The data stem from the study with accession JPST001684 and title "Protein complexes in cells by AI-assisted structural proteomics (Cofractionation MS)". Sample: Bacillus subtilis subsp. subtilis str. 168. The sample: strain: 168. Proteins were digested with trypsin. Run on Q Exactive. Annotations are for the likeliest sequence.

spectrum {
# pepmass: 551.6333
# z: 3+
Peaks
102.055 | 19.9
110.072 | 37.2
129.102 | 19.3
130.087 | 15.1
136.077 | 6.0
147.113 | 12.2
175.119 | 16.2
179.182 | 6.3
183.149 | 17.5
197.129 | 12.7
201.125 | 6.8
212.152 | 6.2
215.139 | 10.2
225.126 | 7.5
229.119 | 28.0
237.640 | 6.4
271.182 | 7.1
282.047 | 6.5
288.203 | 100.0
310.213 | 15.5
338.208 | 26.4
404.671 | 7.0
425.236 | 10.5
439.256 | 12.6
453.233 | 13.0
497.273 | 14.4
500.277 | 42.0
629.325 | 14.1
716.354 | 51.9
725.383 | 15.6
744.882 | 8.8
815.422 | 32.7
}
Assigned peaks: y1 (175.12), y2 (288.20), y4 (500.28), y5 (629.33), y6 (716.35), y7 (815.42), b5 (497.27), b7 (725.38), y2-NH3 (271.18), internal-VE-CO (201.13), internal-VE (229.12), internal-PLV (310.21), internal-PLVE (439.26), Imm-E (102.06)
Proposed sequence: QGTPLVEIVSEPDIR
Certainty: 0.99
Calculated mass: 1651.8781 Da
Precursor error: -0.0 ppm
Cleavages seen: 8 of 14
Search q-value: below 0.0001
Protein match: Aspartyl/glutamyl-tRNA(Asn/Gln) amidotransferase subunit B (gatB, O30509)
Protein's organism: Bacillus subtilis
Precursor neutral mass: 1651.878 Da